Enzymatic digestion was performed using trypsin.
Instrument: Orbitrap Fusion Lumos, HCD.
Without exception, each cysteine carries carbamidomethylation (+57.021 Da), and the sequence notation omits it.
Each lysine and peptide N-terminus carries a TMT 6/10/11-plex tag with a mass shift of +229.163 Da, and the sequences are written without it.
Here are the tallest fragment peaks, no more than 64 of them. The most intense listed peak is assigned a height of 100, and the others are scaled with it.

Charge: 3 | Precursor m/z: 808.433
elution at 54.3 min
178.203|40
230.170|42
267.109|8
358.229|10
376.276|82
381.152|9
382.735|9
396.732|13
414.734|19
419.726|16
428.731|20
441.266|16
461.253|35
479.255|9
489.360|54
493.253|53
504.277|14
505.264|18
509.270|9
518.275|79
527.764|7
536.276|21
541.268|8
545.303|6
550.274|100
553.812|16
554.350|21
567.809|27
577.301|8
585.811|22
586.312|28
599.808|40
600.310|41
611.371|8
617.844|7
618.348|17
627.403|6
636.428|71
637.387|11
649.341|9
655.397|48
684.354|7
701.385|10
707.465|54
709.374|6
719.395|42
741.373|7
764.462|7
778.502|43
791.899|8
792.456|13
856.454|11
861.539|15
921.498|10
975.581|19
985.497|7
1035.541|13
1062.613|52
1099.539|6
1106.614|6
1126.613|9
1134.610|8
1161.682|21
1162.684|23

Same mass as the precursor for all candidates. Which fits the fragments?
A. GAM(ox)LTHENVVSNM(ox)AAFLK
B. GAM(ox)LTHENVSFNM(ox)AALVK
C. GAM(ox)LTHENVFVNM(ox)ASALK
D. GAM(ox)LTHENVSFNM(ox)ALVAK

Best fit: A

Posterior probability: 99%
Peak assignments: 230.17 = intact tag, 267.11 = int. HE, 358.23 = b2, 376.28 = y1, 381.15 = int. HEN, 419.73 = b6-H2O++, 428.73 = b6++, 441.27 = b3-CH4SO, 489.36 = y2, 493.25 = b7++, 505.26 = b3, 541.27 = b8-H2O++, 550.27 = b8++, 554.35 = b4-CH4SO, 599.81 = b9++, 600.31 = b9++ iso1, 618.35 = b4, 636.43 = y3, 649.34 = b10++, 655.40 = b5-CH4SO, 701.39 = b5-H2O, 707.47 = y4, 719.40 = b5, 741.37 = b12-NH3++, 778.50 = y5, 792.46 = b6-CH4SO, 856.45 = b6, 861.54 = y6-CH4SO, 921.50 = b7-CH4SO, 975.58 = y7-CH4SO, 985.50 = b7, 1035.54 = b8-CH4SO, 1062.61 = y8-CH4SO, 1099.54 = b8, 1126.61 = y8, 1134.61 = b9-CH4SO, 1161.68 = y9-CH4SO, 1162.68 = y9-CH4SO iso1